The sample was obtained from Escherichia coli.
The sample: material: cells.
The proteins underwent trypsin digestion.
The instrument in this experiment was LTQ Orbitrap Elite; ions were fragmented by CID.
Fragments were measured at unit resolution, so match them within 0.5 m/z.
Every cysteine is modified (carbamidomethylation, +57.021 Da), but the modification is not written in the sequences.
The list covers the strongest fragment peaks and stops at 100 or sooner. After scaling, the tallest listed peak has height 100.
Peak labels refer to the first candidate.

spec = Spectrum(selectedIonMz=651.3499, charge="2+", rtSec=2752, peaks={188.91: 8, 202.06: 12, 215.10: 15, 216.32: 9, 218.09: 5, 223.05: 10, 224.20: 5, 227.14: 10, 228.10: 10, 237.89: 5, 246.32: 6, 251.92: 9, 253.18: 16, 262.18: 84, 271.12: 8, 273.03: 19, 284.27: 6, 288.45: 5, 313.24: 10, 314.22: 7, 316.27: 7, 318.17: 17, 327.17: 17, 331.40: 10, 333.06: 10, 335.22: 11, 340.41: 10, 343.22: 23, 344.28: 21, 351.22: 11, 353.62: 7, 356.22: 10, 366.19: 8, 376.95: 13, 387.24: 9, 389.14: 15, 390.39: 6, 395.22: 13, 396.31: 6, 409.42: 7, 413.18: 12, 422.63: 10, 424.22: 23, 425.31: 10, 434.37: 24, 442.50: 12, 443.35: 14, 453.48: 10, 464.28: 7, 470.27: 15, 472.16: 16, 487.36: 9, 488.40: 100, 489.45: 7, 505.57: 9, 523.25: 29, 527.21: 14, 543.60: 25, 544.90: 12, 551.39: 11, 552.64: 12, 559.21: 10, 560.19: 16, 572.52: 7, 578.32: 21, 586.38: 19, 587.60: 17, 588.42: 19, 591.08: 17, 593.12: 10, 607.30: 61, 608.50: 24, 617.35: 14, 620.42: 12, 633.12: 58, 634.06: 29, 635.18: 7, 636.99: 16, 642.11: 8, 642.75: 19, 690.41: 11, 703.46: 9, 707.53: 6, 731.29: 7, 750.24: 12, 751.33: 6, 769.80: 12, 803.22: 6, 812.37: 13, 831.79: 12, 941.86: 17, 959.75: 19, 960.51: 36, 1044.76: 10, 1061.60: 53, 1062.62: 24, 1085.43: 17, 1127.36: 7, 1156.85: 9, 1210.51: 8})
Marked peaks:
- 271.12: y2-NH3
- 472.16: b4 or y4
- 812.37: b8-H2O or y8-H2O
Matches:
#1 LATWAATDPSLR: probable
Modified residues: none
Calculated mass: 1300.6776 Da
Precursor error: +5.9 ppm
Intensity explained: 2%
Backbone bonds with an ion: 0 of 11
From protein: Protein YkfC (ykfC, Q47688)
Precursor neutral mass: 1300.685 Da